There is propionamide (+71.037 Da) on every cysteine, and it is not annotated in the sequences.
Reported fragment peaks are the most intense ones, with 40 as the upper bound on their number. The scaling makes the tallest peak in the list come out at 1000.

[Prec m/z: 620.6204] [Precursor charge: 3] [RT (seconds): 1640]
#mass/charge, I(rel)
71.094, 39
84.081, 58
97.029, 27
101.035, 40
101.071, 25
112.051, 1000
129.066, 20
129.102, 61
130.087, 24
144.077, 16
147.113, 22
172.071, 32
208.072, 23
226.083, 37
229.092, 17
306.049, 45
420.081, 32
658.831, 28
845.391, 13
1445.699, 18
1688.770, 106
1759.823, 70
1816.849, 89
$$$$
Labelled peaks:
1688.770  y16
1759.823  y17
129.102  y1-H2O
84.081  Imm-K-NH3
101.035  b1
172.071  b2
658.831  y12++
130.087  y1-NH3
147.113  y1
1445.699  y13
229.092  b3
144.077  a2
Call: [Carbamyl]-GAGGEENKENERPSAGSK - 0.35
Observed mass: 1858.839 Da

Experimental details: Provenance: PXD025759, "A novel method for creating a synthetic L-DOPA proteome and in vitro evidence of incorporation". The analysed material came from Homo sapiens. Conditions of this sample: strain: SH-SY5Y; material: cell lysate tryptic digest (pooled, untreated cells); treatment: none (unconverted control digest); dose: none. Protein digestion was performed with trypsin. Instrument for these spectra: Q Exactive.